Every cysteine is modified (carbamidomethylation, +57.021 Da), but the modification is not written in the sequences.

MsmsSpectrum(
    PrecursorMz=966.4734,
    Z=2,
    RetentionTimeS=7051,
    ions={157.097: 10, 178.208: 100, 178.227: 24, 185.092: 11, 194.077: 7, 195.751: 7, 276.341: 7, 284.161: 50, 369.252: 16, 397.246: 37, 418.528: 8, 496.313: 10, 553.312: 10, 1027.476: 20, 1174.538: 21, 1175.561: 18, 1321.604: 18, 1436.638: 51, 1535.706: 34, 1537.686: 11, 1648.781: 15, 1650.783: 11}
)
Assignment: SPVLVDFFEDTESYRK, confident
Modifications: none
Formula: C88H130N20O29
Calculated monoisotopic mass: 1930.9313 Da
Error: +0.5 ppm
Explained intensity: 61%
Bonds covered: 8 of 15
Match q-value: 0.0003
Protein: Histidine-rich glycoprotein (EGK_11809, G7MJ28)
Position in protein: 141-156
Taxon: Macaca mulatta
Observed mass: 1930.932 Da
What each peak is: y11 at 1436.64, b3 at 284.16, b4 at 397.25, y12 at 1535.71, y9 at 1174.54, y8 at 1027.48, y10 at 1321.60, a4 at 369.25, y13 at 1648.78, b2 at 185.09, b5 at 496.31, a2 at 157.10, y4 at 553.31

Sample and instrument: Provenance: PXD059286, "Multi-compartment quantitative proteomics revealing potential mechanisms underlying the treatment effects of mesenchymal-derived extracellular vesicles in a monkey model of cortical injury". The sample under study is from Macaca mulatta. The protease here was trypsin. MS2 spectra: HCD, acquired on Orbitrap Fusion Lumos.